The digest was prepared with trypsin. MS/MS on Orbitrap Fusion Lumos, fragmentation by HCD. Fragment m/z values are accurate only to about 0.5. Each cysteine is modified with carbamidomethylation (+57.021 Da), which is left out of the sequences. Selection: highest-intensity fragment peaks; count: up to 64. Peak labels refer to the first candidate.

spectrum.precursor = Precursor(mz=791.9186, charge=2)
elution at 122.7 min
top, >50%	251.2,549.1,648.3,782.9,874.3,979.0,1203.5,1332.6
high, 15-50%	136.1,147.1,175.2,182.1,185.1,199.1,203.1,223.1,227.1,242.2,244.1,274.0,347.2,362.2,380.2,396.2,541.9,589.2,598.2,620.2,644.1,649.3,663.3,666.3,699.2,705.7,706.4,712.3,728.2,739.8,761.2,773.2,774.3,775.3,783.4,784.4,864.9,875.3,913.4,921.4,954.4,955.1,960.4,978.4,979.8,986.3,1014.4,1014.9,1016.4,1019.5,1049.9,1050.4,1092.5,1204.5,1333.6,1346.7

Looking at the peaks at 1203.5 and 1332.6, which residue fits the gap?
A residue mass of 129.0, that of glutamate (E), matches the observed gap of 129.1.

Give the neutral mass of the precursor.
1581.823 Da, obtained as 2 × (m/z − 1.00728).

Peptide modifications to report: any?
No modifications to list.

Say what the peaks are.
147.1 y1 | 223.1 a2 | 251.2 b2 | 347.2 y3 | 362.2 b3-H2O | 380.2 b3 | 589.2 y5 | 663.3 b5 | 782.9 p-H2O^2 | 1203.5 y10 | 1204.5 y10 iso1 | 1332.6 y11 | 1333.6 y11 iso1

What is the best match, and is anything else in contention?
HLEPWLFAIEAEK
Confidence in the match: 99%